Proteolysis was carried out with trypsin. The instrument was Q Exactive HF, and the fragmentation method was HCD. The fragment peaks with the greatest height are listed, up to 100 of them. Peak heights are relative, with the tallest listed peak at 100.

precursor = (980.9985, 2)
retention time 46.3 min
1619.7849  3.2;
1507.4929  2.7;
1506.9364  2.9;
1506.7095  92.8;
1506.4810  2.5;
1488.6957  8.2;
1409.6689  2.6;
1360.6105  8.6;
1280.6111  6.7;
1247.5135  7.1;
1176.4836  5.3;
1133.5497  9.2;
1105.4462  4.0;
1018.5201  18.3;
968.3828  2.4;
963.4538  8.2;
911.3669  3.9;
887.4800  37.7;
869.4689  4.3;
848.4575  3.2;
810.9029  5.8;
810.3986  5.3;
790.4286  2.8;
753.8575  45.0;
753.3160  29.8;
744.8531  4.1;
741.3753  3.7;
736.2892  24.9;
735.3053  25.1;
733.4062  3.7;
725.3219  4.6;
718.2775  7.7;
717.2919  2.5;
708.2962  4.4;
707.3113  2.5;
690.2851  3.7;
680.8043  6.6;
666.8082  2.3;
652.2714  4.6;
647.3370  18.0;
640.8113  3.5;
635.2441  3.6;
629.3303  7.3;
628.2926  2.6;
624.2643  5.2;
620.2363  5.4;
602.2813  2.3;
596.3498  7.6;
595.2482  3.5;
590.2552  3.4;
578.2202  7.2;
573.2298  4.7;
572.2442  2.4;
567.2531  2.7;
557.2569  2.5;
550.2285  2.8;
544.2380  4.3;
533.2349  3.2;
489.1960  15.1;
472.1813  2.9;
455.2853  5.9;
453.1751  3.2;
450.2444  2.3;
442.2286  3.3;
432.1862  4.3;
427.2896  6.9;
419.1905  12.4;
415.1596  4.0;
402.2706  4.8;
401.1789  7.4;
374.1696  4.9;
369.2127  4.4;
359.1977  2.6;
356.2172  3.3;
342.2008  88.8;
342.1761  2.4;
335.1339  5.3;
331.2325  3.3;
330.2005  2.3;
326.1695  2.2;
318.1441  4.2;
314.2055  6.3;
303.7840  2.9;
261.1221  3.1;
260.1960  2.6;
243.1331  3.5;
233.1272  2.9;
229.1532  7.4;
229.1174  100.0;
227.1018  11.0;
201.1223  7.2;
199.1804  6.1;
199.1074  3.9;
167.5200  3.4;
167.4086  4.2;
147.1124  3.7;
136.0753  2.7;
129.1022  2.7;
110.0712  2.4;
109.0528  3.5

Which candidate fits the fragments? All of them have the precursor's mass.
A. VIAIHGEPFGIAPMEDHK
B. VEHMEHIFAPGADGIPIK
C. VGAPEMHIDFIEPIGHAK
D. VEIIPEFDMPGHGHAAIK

The answer is D. Matched b and y ions: 1 for A, 3 for B, 1 for C and 20 for D.

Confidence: 99%
Peak assignments: 147.1124 y1, 260.1960 y2, 331.2325 y3, 402.2706 y4, 596.3498 y6, 733.4062 y7, 790.4286 y8, 887.4800 y9, 1018.5201 y10, 1133.5497 y11, 1280.6111 y12, 640.8113 y12(2+), 1409.6689 y13, 1506.7095 y14, 753.8575 y14(2+), 1619.7849 y15, 810.3986 y15(2+), 229.1174 b2, 342.2008 b3, 455.2853 b4, 129.1022 y1-H2O, 1488.6957 y14-H2O, 744.8531 y14-H2O(2+), 201.1223 a2, 314.2055 a3, 427.2896 a4, 199.1074 int. PE-CO, 227.1018 int. PE, 243.1331 int. EI, 356.2172 int. EII, 374.1696 int. PEF, 489.1960 int. PEFD, 557.2569 int. PGHGHA, 620.2363 int. PEFDM, 717.2919 int. PEFDMP, 110.0712 imm H, 810.9029 y15(2+) isotope